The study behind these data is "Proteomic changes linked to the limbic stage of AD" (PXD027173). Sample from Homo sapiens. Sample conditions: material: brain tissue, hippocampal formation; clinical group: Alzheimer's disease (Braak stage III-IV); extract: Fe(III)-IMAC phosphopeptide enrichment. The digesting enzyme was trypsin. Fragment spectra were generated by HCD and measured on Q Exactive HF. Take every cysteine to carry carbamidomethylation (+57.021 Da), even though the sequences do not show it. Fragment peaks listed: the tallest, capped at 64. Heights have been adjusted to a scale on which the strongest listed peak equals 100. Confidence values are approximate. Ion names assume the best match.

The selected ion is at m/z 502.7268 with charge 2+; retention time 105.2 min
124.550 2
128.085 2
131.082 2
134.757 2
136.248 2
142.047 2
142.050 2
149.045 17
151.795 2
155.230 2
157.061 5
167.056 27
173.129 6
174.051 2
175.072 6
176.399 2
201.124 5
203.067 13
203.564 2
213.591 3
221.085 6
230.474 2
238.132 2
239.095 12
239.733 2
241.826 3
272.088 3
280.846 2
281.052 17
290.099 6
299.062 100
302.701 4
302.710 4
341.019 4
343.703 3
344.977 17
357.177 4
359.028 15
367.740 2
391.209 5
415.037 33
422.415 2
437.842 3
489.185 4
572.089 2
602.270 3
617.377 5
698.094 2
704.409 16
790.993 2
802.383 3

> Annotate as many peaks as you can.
{"489.185": "y3+", "602.270": "y4+", "802.383": "y6+", "203.067": "b2+", "290.099": "b3+", "391.209": "y3-H3PO4+", "617.377": "y5-H3PO4+", "704.409": "y6-H3PO4+", "272.088": "b3-H2O+", "175.072": "a2+"}

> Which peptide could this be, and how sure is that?
SDSLLS[+79.9663]FR - 99%

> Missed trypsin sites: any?
Count: 0.